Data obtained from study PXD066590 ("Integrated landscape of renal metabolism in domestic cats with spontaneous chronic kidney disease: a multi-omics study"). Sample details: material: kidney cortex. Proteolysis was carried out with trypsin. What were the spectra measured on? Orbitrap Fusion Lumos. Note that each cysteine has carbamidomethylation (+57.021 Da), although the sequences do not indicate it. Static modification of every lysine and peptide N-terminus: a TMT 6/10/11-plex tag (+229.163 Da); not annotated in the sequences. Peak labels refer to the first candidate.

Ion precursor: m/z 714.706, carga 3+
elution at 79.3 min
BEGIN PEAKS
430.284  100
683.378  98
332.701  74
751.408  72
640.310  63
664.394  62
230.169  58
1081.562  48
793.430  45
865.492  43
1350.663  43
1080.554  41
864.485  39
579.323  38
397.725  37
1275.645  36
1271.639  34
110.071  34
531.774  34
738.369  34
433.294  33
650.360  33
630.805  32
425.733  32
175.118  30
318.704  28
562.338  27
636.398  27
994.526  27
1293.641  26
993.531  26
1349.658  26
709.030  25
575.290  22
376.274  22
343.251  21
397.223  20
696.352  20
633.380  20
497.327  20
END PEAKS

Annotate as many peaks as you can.
175.12 [y1], 579.32 [y5], 650.36 [y6], 751.41 [y7], 864.49 [y8], 993.53 [y9], 1080.55 [y10], 1349.66 [y13], 343.25 [b1], 430.28 [b2], 664.39 [b4], 332.70 [b4++], 793.43 [b5], 397.22 [b5++], 425.73 [b6++], 531.77 [b8++], 575.29 [b9++], 696.35 [b11++], 630.81 [b10-H2O++], 636.40 [a4], 709.03 [parent-NH3+++], 110.07 [imm(H)], 230.17 [whole tag], 865.49 [y8 iso1], 994.53 [y9 iso1], 1081.56 [y10 iso1]

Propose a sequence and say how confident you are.
LSPHEGPDSELTAGALYR, almost certain

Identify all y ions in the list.
y1, y5, y6, y7, y8, y9, y10 and y13.

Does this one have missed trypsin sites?
No missed sites.